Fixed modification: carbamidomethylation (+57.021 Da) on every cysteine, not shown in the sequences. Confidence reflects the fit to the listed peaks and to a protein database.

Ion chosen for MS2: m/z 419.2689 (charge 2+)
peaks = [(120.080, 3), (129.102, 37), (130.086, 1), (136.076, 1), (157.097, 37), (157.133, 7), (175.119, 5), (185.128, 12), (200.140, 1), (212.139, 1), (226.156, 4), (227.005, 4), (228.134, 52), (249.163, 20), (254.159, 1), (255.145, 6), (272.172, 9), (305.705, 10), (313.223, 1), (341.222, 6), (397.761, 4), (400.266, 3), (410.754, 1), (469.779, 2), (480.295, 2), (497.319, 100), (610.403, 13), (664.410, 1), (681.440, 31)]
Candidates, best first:
1. [Carbamyl]-IALPKPR [0.85]
Modified residues: carbamylation on the N-terminus | Elemental formula: C38H68N12O9 | Explained intensity: 96% | Cleavages seen: 6 of 6 | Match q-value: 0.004 | Source protein: Histone acetyltransferase KAT6A (KAT6A, Q92794) | Taxon: Homo sapiens | Precursor neutral mass: 836.523 Da | Residues whose order the peaks leave open: none
Marked peaks:
m/z 129.102: a1
m/z 157.097: b1
m/z 157.133: internal-AL-CO
m/z 175.119: y1
m/z 185.128: internal-AL
m/z 200.140: a2
m/z 226.156: internal-PK
m/z 228.134: b2
m/z 249.163: y4^2
m/z 254.159: y2-H2O
m/z 255.145: y2-NH3
m/z 272.172: y2
m/z 305.705: y5^2
m/z 313.223: a3
m/z 341.222: b3
m/z 400.266: y3
m/z 410.754: precursor-NH3^2
m/z 480.295: y4-NH3
m/z 497.319: y4
m/z 610.403: y5
m/z 664.410: y6-NH3
m/z 681.440: y6

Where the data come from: Sample origin: Homo sapiens. The peptides result from digestion with trypsin. Instrument: Orbitrap Exploris 480; fragmentation: HCD.